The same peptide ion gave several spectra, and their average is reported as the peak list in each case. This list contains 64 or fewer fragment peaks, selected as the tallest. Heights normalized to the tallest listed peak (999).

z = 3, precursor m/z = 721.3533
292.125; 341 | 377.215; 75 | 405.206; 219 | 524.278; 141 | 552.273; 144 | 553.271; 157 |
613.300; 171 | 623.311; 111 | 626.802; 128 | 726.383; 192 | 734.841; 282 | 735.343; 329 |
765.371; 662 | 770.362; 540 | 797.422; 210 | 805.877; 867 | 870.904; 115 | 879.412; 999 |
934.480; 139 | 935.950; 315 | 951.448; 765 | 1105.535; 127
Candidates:
  SGFLFAASEFGNHALYQFR (confidence 99%)
Mods: none; Formula: C102H140N26O27; Explained intensity: 80%; Bond coverage: 11 of 18; Order not fixed by the main ion series: S1-F3, S8-E9, G11-N12, Y16-R19
Peak assignments:
292.13	b3
377.22	a4
405.21	b4
524.28	a5
552.27	b5
553.27	y9++
613.30	y4
623.31	b6
626.80	y10++
726.38	y5
734.84	y12++
735.34	y12++ isotope
770.36	y13++
797.42	y6
805.88	y14++
870.90	y15-NH3++
879.41	y15++
934.48	y7
935.95	y16++
1105.54	y9

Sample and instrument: The sample was prepared from Zea mays. Fragmentation was done with CID.